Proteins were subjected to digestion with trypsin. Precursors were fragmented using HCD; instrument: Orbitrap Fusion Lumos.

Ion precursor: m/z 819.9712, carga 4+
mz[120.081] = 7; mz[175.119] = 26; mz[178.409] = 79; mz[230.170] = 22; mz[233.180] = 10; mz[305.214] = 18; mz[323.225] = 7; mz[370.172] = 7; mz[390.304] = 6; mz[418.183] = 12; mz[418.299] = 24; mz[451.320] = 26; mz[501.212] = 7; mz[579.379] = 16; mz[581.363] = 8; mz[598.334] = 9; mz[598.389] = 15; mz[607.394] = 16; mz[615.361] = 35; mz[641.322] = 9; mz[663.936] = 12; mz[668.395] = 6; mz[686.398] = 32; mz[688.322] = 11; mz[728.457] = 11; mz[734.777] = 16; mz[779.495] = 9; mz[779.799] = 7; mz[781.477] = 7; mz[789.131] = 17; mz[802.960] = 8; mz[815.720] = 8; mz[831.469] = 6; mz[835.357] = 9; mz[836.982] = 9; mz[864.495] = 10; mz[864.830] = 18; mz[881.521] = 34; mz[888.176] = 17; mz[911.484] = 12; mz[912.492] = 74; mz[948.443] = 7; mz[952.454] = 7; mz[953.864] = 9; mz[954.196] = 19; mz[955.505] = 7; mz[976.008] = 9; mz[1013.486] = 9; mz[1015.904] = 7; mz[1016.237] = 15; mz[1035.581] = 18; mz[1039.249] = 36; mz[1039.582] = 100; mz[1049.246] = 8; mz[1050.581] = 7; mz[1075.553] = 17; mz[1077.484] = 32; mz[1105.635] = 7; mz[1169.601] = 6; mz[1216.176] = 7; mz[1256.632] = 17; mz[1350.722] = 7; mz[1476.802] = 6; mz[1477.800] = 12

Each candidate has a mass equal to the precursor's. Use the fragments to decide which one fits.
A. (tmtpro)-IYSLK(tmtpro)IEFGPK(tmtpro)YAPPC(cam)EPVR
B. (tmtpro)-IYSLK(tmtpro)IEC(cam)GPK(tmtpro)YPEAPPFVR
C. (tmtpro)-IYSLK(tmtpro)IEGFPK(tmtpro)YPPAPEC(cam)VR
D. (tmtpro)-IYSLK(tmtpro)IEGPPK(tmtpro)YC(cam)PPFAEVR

(B)
The matched b and y ions number 11 for A, 22 for B, 11 for C and 11 for D.

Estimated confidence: 99%
Ions assigned:
y8+	912.492
y5+	615.361
y6+	686.398
y1+	175.119
b1+	418.299
y19+++ isotope	954.196
intact tag	305.214
b14+++ isotope	864.830
y9+	1075.553
b12+++	789.131
b15+++	888.176
b5++	607.394
b11+++	734.777
b5-H2O++	598.389
y13++	911.484
b6++	663.936
b7++	728.457
b14+++	864.495
y14++	976.008
y5-NH3+	598.334
y19+++	953.864
b9++	836.982
p-NH3++++	815.720
y11++	802.960
b2+	581.363
b4+	781.477
immonium F	120.081
b3+	668.395
a1+	390.304
y12++	831.469